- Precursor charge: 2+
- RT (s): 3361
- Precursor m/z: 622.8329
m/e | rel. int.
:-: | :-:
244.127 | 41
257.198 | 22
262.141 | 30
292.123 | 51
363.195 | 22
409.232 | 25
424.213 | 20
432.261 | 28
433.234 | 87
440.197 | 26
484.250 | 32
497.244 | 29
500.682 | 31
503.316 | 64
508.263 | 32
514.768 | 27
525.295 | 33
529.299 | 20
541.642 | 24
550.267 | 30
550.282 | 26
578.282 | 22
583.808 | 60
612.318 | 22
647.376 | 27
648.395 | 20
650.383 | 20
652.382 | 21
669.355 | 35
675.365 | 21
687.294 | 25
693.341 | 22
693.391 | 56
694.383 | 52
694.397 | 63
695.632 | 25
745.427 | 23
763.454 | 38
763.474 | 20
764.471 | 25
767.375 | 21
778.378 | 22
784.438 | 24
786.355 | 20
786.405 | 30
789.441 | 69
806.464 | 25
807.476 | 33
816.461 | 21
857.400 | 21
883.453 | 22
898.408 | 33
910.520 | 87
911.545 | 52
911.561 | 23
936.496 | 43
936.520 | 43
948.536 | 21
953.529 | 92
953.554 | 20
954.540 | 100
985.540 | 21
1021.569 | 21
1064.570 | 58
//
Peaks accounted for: y3 = 433.23; y6-NH3 = 789.44; y8-NH3 = 1064.57; y5 = 693.39; y7-NH3 = 936.52; y2-H2O = 244.13; y2 = 262.14; int(FLK[Carbamyl]) = 432.26; y6 = 806.46; y4-NH3 = 529.30; y7 = 953.55
Peptide matches: {"YQFLFLK[Carbamyl]DK": 0.85}
Chemical formula: C61H89N13O15; Share of listed intensity explained: 22%; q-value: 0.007; Observed mass: 1243.651 Da

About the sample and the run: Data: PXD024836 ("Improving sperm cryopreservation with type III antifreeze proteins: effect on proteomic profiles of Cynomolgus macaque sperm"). Experimental condition: organism: Macaca fascicularis; material: sperm. Protein cleavage by trypsin. The mass spectrometer used for acquisition was timsTOF Pro.